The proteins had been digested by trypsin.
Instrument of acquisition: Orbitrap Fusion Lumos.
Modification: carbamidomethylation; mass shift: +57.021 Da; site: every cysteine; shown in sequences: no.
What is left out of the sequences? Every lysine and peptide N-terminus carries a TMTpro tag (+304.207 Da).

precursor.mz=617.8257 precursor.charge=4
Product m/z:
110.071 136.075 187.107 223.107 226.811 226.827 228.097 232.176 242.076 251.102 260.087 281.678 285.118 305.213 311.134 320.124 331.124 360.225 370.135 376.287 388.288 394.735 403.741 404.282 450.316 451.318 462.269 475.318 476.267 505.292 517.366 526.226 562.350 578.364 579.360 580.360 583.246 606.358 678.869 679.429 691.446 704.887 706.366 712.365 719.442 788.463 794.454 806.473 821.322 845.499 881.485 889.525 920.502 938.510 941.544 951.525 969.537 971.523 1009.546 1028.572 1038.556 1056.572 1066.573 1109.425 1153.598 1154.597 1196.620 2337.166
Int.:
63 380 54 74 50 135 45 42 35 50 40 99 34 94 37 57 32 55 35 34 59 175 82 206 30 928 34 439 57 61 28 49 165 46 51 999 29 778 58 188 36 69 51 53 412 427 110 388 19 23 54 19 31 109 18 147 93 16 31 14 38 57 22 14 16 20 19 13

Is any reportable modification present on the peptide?
No modifications to list.

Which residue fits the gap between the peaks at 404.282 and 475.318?
The spacing comes out at 71.036. That corresponds to alanine (A), residue mass 71.037.

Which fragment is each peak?
580.360 y2
451.318 y1
606.358 b3
475.318 b2
788.463 b5-H2O
719.442 b4
806.473 b5
136.075 imm. Y
404.282 b1
679.429 y3
562.350 y2-H2O
951.525 b6-H2O
794.454 y4
938.510 y6
281.678 y2-H2O++
305.213 cleaved tag
969.537 b6
223.107 internal-SY-CO
1056.572 b7
881.485 y5
251.102 internal-SY
578.364 a3
260.087 internal-GSD
1038.556 b7-H2O
691.446 a4
242.076 internal-GSD-H2O
376.287 a1
331.124 internal-AGSD
920.502 y6-H2O
1009.546 y7
1066.573 y8
1154.597 y9 iso1
1196.620 b9-H2O
941.544 a6
1153.598 y9
1028.572 a7

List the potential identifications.
1) VAMLSYSTGTSGAGSDVEK, probability 99%

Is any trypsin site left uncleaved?
Missed sites: 0.

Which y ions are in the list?
y1, y2, y3, y4, y5, y6, y7, y8 and y9.

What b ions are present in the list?
b1, b2, b3, b4, b5, b6 and b7.